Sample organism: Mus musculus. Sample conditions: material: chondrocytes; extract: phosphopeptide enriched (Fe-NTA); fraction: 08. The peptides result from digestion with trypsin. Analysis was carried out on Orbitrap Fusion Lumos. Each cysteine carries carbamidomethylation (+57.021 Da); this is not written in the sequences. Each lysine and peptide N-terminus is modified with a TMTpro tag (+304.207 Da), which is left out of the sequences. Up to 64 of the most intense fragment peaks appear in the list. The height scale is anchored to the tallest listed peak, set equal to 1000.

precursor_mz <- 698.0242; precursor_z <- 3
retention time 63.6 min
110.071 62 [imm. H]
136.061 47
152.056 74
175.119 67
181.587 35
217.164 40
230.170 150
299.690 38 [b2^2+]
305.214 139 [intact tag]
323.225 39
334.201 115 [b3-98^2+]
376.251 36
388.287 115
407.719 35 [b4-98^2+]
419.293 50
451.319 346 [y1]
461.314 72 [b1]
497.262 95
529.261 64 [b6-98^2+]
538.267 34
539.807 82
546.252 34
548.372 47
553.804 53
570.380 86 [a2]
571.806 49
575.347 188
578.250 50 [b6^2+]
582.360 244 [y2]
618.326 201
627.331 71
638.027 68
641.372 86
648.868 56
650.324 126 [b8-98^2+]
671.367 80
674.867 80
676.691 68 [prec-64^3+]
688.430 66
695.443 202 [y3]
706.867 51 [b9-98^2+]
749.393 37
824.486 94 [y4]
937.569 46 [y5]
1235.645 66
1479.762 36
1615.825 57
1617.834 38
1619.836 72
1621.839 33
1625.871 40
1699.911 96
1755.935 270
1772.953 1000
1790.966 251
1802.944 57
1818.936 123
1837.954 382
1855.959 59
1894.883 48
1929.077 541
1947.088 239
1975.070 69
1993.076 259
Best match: RHS(ph)M(ox)ENLELMK, probability 0.99
Elemental formula: C73[13C]14H149N20[15N]4O28PS2 | Theoretical neutral mass: 2091.0503 Da | Precursor mass error: +0.2 ppm | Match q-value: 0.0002 | Organism: Mus musculus | Precursor neutral mass: 2091.051 Da | Residues the ladder does not order: S3-N6